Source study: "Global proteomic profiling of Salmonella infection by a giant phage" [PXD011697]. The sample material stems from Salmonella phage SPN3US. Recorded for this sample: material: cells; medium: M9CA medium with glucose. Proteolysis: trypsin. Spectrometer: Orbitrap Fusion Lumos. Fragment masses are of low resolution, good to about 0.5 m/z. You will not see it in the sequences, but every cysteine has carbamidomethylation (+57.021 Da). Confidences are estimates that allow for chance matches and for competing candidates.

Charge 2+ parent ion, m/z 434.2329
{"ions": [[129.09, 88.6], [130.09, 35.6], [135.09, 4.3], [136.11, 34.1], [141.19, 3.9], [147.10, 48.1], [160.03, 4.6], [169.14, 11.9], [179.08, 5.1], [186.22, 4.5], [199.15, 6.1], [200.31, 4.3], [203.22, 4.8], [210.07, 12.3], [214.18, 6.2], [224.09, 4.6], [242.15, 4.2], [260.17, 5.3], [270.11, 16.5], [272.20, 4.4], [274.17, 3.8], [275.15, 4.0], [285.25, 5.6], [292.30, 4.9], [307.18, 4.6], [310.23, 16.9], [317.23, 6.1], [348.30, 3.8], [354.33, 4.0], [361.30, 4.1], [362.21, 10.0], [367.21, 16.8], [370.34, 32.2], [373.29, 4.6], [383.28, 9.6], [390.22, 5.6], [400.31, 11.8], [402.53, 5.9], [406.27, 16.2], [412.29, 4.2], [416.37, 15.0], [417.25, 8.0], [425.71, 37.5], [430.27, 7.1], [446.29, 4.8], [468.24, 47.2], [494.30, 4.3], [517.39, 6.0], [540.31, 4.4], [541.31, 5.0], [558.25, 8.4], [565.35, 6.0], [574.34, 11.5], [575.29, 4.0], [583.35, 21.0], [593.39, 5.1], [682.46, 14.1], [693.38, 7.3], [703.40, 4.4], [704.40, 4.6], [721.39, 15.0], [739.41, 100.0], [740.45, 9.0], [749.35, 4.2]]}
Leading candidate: KGVDTGYK
Assignment confidence: 0.99
Calculated mass: 866.4498 Da
Precursor error: +1.7 ppm
Intensity explained: 63%
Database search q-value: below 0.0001
Observed mass: 866.451 Da
Peak annotations:
* 739.41 = y7
* 129.09 = y1-H2O
* 147.10 = y1
* 468.24 = y4
* 136.11 = immonium Y
* 370.34 = y7(2+)
* 583.35 = y5
* 310.23 = y2
* 367.21 = y3
* 721.39 = b7
* 682.46 = y6
* 169.14 = b2-NH3
* 400.31 = b4
* 383.28 = b4-NH3
* 740.45 = y7 M+1
* 558.25 = b6
* 693.38 = a7
* 565.35 = y5-H2O
* 285.25 = b3
* 541.31 = b6-NH3
* 704.40 = b7-NH3
* 186.22 = b2
* 703.40 = b7-H2O
* 540.31 = b6-H2O